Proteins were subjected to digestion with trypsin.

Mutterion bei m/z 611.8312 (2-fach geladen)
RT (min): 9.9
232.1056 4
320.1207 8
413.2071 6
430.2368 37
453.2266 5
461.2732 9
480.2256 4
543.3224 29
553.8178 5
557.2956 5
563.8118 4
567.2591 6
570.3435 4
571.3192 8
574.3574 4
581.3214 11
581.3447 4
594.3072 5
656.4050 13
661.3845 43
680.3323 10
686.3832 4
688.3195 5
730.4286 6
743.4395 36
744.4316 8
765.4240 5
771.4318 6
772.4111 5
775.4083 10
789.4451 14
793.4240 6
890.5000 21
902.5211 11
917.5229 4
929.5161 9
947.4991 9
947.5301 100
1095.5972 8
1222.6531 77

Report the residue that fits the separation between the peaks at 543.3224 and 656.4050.
A residue mass of 113.0841, that of leucine or isoleucine (L/I), matches the observed gap of 113.0826.

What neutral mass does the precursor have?
1221.648 Da, which is the difference m/z − 1.00728 multiplied by 2.

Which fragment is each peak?
430.2368	y4
543.3224	y5
656.4050	y6
743.4395	y7
890.5000	y8
947.5301	y9
480.2256	b4
567.2591	b5
680.3323	b6
793.4240	b7
947.4991	b9
413.2071	y4-NH3
929.5161	y9-H2O
775.4083	b7-H2O
765.4240	a7
1222.6531	parent
461.2732	int. FSLL

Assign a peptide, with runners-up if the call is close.
#1 M[Oxidation]KGFSLLPGTR 99%